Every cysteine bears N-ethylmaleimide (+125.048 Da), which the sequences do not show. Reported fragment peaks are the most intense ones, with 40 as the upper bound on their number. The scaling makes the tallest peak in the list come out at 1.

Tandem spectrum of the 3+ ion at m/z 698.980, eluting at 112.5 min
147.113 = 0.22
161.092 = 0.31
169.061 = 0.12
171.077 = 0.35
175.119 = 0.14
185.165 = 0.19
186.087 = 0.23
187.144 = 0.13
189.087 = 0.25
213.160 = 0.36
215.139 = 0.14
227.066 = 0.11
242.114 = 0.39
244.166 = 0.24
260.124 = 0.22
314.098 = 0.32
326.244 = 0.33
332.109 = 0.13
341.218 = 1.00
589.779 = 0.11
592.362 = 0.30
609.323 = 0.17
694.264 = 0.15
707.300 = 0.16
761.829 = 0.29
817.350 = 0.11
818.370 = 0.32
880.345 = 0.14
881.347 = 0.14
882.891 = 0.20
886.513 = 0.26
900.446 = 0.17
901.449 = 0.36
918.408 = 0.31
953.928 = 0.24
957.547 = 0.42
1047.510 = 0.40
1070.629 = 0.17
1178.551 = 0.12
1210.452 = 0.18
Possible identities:
* TSAAEIDNDMPDHDLEPPK | near certain, 99%
Mods: none; Elemental formula: C87H135N23O35S; Theoretical neutral mass: 2093.9212 Da; Explained intensity: 52%; Backbone bonds with an ion: 10 of 18; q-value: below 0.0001; Protein match: E3 ubiquitin-protein ligase hyd (hyd, P51592); Location: 1361-1379
Assigned peaks:
ion	m/z
y(3)+	341.218
y(9)+	1047.510
b(3)-H2O+	242.114
b(2)-H2O+	171.077
y(14)++	818.370
a(2)+	161.092
y(16)++	918.408
y(13)++	761.829
b(2)+	189.087
y(17)++	953.928
y(2)+	244.166
b(3)+	260.124
y(1)+	147.113
y(15)++	882.891
int PDHDLE	707.300
y(10)+	1178.551
y(10)++	589.779
Further peaks fit a co-eluting peptide: LVLIASNTPALRK (2+), giving b(2)+ 213.160, b(3)+ 326.244, y(8)+ 886.513, y(9)+ 957.547, y(10)+ 1070.629

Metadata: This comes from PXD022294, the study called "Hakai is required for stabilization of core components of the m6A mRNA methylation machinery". Source organism: Drosophila melanogaster. Experimental condition: strain: S2R+; material: cells; genotype: control knockdown (lacZ dsRNA). Cleavage enzyme: trypsin. Mass spectrometer Q Exactive Plus, fragmentation HCD.